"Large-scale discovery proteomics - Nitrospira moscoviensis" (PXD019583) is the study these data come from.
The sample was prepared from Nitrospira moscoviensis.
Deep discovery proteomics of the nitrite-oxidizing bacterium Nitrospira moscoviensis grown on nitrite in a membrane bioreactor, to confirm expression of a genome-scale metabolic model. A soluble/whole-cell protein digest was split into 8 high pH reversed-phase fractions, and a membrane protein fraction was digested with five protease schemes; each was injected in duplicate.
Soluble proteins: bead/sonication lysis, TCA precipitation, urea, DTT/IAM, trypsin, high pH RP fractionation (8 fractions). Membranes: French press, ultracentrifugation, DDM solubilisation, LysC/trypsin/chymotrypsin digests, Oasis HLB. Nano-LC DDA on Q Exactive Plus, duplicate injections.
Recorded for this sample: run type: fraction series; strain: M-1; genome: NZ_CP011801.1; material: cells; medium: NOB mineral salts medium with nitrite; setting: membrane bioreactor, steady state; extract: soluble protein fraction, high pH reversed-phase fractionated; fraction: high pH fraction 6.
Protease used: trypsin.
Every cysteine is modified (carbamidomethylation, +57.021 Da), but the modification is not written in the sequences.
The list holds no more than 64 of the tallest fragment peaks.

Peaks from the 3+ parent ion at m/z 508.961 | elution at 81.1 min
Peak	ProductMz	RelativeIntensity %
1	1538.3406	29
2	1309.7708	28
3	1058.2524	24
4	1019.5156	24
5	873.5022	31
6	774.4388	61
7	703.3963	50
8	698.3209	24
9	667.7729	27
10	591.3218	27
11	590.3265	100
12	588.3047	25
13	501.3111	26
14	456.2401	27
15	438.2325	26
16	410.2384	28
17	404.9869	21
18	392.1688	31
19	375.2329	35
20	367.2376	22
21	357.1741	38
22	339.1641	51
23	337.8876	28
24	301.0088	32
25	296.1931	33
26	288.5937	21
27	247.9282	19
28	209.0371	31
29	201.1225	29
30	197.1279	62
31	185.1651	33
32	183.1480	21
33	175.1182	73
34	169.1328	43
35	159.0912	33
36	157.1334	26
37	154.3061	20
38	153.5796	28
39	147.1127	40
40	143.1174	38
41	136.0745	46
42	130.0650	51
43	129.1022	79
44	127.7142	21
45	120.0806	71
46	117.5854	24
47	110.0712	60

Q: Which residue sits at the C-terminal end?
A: R (arginine).

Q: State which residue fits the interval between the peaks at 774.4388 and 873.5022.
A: The gap comes to 99.0634. The residue that fits is valine (V), residue mass 99.0684.

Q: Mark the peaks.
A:
mz,ion
175.1182,y1 +R
375.2329,y3 +LS
590.3265,y5 +SQ
703.3963,y6 +L
774.4388,y7 +A
873.5022,y8 +V
357.1741,b3 +ELN
456.2401,b4 +V
339.1641,b3-H2O
438.2325,b4-H2O
296.1931,internal VPV
410.2384,internal NVPV

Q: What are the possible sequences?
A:
#1 ELNVPVVALSQLSR (0.99)

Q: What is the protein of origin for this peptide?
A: Replicative DNA helicase (dnaC, A0A0K2GGT0), residues 372 to 385.

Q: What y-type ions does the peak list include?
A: y1, y3, y5, y6, y7 and y8.